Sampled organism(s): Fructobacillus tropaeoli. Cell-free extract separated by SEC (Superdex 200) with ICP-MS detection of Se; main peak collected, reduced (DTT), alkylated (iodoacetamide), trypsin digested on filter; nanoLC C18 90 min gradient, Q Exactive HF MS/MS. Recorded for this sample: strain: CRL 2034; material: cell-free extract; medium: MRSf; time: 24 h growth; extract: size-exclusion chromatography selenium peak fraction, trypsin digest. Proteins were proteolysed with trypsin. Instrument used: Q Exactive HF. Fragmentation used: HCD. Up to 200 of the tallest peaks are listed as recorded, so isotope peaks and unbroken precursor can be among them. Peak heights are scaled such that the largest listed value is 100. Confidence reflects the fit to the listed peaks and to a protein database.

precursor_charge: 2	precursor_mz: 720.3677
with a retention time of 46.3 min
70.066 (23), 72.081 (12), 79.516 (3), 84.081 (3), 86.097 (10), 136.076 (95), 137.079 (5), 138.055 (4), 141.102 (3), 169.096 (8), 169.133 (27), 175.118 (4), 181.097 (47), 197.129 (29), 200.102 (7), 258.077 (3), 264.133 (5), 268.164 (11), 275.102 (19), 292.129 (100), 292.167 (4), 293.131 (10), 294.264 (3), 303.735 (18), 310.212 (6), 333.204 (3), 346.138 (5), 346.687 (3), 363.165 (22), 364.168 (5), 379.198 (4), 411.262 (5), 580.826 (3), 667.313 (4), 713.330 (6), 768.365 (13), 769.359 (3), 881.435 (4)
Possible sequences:
  YQAPVITTYNNR: firm, 99%
Calculated mass: 1438.7205 Da
Mass error: +0.3 ppm
Backbone bonds with an ion: 6 of 11
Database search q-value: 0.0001
Observed mass: 1438.721 Da
Order taken from the database: Y1-Q2, P4-V5, T8-N11
Identified fragments:
70.066,Imm-P
72.081,Imm-V
86.097,Imm-L/I
136.076,Imm-Y
137.079,Imm-Y isotope
141.102,internal AP-28
169.096,internal AP
169.133,internal PV-28
175.118,y1
197.129,internal PV
200.102,internal QA
264.133,a2
268.164,internal APV
275.102,b2-17
292.129,b2
293.131,b2 isotope
310.212,internal PVI
346.138,b3-17
363.165,b3
364.168,b3 isotope
411.262,internal PVIT
667.313,y5
768.365,y6
881.435,y7